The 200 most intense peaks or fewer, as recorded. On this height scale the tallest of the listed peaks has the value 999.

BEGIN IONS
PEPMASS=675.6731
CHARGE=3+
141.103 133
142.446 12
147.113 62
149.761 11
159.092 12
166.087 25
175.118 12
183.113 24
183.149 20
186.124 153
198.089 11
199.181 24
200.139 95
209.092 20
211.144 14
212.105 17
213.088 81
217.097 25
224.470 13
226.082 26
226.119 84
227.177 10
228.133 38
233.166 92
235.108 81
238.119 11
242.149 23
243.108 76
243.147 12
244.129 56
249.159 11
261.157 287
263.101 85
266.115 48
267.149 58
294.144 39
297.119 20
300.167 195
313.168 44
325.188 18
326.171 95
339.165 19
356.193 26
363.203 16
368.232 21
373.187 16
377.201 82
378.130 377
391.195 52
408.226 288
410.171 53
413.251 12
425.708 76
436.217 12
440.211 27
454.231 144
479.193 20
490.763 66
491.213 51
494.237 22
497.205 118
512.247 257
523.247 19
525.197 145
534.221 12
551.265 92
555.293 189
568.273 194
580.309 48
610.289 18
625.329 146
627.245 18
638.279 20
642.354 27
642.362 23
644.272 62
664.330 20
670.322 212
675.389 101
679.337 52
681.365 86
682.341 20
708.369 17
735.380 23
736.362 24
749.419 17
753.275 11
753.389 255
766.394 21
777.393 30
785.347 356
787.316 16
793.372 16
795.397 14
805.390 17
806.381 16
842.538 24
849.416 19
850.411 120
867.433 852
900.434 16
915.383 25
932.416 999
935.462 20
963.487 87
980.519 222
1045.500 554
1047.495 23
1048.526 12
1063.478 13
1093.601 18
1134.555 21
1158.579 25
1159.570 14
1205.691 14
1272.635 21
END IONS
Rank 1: (cam)-KNPDLQNLLFDDFFNK
Estimated probability: 75%
Lower-ranked matches: K(cam)NPDLQNLLFDDFFNK - 15%
Localization is not certain.
Observed mass: 2023.997 Da
Fragment matches for the leading candidate: 147.113 -> y1, 186.124 -> b1, 199.181 -> int. LL-CO, 200.139 -> int. NL-CO, 212.105 -> int. NP, 213.088 -> int. PD, 227.177 -> int. LL, 228.133 -> int. NL, 235.108 -> int. FD-CO, 242.149 -> int. LQ, 243.108 -> int. QN, 243.147 -> y2-H2O, 244.129 -> y2-NH3, 261.157 -> y2, 263.101 -> int. FD, 300.167 -> b2, 313.168 -> b5++, 326.171 -> int. PDL, 356.193 -> int. LQN, 377.201 -> b6++, 378.130 -> int. FDD, 391.195 -> y3-NH3, 408.226 -> y3, 410.171 -> int. DFF, 425.708 -> b7-NH3++, 440.211 -> int. NPDL, 454.231 -> int. PDLQ, 490.763 -> b8++, 491.213 -> int. LFDD, 494.237 -> b4-H2O, 512.247 -> b4, 523.247 -> y8++, 525.197 -> int. FDDF, 555.293 -> y4, 568.273 -> int. PDLQN, 625.329 -> b5, 670.322 -> y5, 735.380 -> b6-H2O, 736.362 -> b6-NH3, 753.389 -> b6, 785.347 -> y6, 806.381 -> y13-NH3++, 849.416 -> b7-H2O, 850.411 -> b7-NH3, 867.433 -> b7, 915.383 -> y7-NH3, 932.416 -> y7, 963.487 -> b8-NH3, 980.519 -> b8, 1045.500 -> y8, 1093.601 -> b9, 1158.579 -> y9, 1272.635 -> y10

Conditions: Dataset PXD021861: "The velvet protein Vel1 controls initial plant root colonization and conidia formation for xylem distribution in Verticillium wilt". Sample origin: Verticillium dahliae JR2. Enzyme used for proteolysis: trypsin. Tandem mass spectra were obtained on Q Exactive HF. Charge deconvolution was applied to those fragments whose charge was readable.